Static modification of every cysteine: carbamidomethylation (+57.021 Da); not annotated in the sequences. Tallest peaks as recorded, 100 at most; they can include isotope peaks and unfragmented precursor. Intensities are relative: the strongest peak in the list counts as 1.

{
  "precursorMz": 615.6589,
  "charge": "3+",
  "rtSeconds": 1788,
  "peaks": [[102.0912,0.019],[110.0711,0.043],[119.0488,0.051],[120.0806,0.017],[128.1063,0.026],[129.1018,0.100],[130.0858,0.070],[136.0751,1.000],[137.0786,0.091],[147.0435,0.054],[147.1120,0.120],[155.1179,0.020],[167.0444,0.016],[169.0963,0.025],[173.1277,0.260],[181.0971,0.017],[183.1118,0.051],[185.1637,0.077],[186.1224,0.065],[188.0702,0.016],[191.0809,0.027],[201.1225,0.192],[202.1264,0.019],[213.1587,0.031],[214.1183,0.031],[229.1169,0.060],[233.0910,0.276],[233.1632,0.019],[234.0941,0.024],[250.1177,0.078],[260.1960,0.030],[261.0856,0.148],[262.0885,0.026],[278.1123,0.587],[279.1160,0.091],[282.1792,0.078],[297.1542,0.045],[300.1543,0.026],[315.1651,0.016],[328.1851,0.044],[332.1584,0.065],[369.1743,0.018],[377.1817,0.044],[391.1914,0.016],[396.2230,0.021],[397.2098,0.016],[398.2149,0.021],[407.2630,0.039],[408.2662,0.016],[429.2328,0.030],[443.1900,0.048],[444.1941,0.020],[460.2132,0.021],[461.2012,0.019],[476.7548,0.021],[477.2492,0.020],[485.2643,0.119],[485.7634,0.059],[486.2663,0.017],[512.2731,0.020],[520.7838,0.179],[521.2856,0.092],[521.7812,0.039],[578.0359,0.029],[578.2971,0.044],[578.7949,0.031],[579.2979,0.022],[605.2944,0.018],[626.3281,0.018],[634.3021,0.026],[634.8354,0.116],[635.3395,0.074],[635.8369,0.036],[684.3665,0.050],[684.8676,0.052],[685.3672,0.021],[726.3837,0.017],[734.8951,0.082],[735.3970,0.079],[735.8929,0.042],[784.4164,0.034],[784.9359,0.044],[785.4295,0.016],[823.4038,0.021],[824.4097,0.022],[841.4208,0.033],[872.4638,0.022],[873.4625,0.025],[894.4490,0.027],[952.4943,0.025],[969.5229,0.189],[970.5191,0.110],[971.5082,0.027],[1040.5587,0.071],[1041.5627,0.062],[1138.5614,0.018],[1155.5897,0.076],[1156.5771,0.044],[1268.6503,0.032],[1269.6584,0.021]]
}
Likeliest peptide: YNVTVIDAPGHRDFIK (99%)
Mods: none | Calculated monoisotopic mass: 1843.9581 Da | Mass error: -1.7 ppm | Intensity explained: 80% | Bonds covered: 11 of 15 | From protein: Elongation factor 1-alpha (DASC09_009800, A0AAV5QFD5) | Location: 85-100 | Neutral mass: 1843.955 Da
Peak assignments:
110.0711 immonium H
120.0806 immonium F
129.1018 y1-H2O
130.0858 y1-NH3
136.0751 immonium Y
137.0786 immonium Y isotope
147.1120 y1
169.0963 internal AP
173.1277 internal VT-CO
183.1118 internal VT-H2O
185.1637 internal VI-CO
186.1224 internal NV-CO
201.1225 internal VT
202.1264 internal VT isotope
213.1587 internal VI
214.1183 internal NV
229.1169 internal ID
250.1177 a2
260.1960 y2
261.0856 b2-NH3
262.0885 b2-NH3 isotope
278.1123 b2
279.1160 b2 isotope
297.1542 internal NVT-H2O
300.1543 internal IDA
315.1651 internal NVT
328.1851 internal VID
377.1817 b3
407.2630 y3
408.2662 y3 isotope
429.2328 internal TVID
460.2132 b4-H2O
461.2012 b4-NH3
476.7548 y8-NH3²⁺
485.2643 y8²⁺
485.7634 y8²⁺ isotope
486.2663 y8²⁺ 2nd isotope
512.2731 y9-NH3²⁺
520.7838 y9²⁺
521.2856 y9²⁺ isotope
578.2971 y10²⁺
578.7949 y10²⁺ isotope
579.2979 y10²⁺ 2nd isotope
626.3281 y11-NH3²⁺
634.8354 y11²⁺
635.3395 y11²⁺ isotope
635.8369 y11²⁺ 2nd isotope
684.3665 y12²⁺
684.8676 y12²⁺ isotope
685.3672 y12²⁺ 2nd isotope
726.3837 y13-NH3²⁺
734.8951 y13²⁺
735.3970 y13²⁺ isotope
735.8929 y13²⁺ 2nd isotope
841.4208 b15-NH3²⁺
872.4638 y7
952.4943 y8-NH3
969.5229 y8
970.5191 y8 isotope
1040.5587 y9
1041.5627 y9 isotope
1138.5614 y10-NH3
1155.5897 y10

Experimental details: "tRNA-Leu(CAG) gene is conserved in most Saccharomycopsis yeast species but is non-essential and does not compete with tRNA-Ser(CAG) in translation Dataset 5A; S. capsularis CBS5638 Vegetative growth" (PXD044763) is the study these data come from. The sample was taken from Saccharomycopsis capsularis. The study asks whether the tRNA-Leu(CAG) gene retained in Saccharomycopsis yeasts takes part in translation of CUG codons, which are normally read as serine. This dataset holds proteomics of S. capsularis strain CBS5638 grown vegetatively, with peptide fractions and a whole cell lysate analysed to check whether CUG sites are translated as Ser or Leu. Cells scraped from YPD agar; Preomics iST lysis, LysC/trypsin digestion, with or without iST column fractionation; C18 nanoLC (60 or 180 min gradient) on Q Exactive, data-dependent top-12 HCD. Peptides were produced with trypsin as the protease. The measurements used Q Exactive as the mass spectrometer and HCD for fragmentation.